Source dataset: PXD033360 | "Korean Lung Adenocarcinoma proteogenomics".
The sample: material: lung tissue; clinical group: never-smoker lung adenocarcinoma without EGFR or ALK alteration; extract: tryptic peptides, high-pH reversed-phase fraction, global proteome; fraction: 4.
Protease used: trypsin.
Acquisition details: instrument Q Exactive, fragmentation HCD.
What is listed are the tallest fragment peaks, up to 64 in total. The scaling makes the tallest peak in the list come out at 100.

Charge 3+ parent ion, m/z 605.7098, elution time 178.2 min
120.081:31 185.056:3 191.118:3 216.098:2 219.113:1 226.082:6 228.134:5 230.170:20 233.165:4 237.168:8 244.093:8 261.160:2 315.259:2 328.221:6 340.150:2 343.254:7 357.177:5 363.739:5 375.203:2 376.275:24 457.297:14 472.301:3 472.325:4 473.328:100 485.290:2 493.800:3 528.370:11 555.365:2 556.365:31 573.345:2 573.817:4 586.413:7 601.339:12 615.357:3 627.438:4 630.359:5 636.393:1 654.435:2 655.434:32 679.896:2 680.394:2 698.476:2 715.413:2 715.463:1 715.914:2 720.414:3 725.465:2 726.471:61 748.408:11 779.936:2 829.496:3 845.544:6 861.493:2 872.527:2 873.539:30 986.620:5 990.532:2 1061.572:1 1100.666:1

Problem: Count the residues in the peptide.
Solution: It contains 12 residues.

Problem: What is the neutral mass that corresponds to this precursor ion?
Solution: 1814.108 Da. Working: subtract the proton mass 1.00728 from the m/z, then multiply by 3.

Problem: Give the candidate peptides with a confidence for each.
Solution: (tmt)-LNVVAFLNELPK(tmt)
Confidence in the match: 99%

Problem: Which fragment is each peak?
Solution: 473.328 [y2], 726.471 [b5], 655.434 [b4], 556.365 [b3], 120.081 [immonium F], 873.539 [b6], 376.275 [y1], 230.170 [tag ion], 457.297 [b2], 528.370 [a3], 244.093 [int NE], 237.168 [y2++], 586.413 [y3], 343.254 [b1], 845.544 [a6], 226.082 [int NE-H2O], 228.134 [int LN], 986.620 [b7], 357.177 [int LNE], 233.165 [int FL-CO], 627.438 [a4], 829.496 [y5], 191.118 [int AF-CO], 261.160 [int FL], 216.098 [int NE-CO], 315.259 [a1], 375.203 [int FLN], 698.476 [a5], 1100.666 [b8], 219.113 [int AF]
Further peaks fit a co-eluting peptide: (tmt)-IEEFLEAVLC(cam)PPRYPK(tmt), charge 4, m/z 605.59; its peaks: 472.301 [b2], 601.339 [b3], 636.393 [y3], 748.408 [b4], 861.493 [b5], 990.532 [b6], 1061.572 [b7]